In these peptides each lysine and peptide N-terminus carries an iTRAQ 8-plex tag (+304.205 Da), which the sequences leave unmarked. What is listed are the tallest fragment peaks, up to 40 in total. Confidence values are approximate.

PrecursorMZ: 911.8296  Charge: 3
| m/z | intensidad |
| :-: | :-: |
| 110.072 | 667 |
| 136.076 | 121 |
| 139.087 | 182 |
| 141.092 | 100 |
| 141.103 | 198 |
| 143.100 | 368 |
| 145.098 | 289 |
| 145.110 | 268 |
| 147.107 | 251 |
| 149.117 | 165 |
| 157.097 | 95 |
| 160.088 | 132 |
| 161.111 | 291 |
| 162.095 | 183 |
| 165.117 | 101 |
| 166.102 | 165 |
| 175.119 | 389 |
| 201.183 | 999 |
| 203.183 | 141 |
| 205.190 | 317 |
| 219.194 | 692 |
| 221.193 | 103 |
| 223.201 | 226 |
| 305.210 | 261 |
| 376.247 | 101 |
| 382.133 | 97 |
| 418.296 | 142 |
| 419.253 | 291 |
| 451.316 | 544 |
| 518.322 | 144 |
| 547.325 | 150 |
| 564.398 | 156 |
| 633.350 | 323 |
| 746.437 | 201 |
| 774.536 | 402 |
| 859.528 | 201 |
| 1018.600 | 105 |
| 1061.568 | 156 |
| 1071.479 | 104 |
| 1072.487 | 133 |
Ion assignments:
m/z 451.32: y1 +K
m/z 564.40: y2 +L
m/z 774.54: y4 +PI
m/z 1018.60: y6 +DE
m/z 419.25: b1 +N
m/z 518.32: b2 +V
m/z 633.35: b3 +D
m/z 746.44: b4 +L
m/z 859.53: b5 +L
m/z 1061.57: b7 +SD
m/z 382.13: int. EHD
m/z 110.07: immonium H
m/z 305.21: intact tag
ID: NVDLLSDM(+15.99)LQEHDEPILK
Estimated probability: 0.90
Formula: C105[13C]14H197N29[15N]2O39S | Calculated mass: 2732.4516 Da | Precursor error: +5.6 ppm | Explained intensity: 36% | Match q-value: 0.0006 | Order not shown by the fragments: S6-D7, M8-H12, D13-E14, P15-I16

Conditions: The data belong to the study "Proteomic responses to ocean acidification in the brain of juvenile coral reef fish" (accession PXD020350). The sample is from Acanthochromis polyacanthus. Experimental condition: material: whole brain; time: juvenile, 5 weeks old; extract: protein, tryptic peptides, SCX fractionated; mixed channels: control and elevated CO2 (short-term, long-term, inter-generational) for sensitive and tolerant parental phenotypes. The enzyme used for digestion was trypsin. Acquisition was done on Q Exactive HF.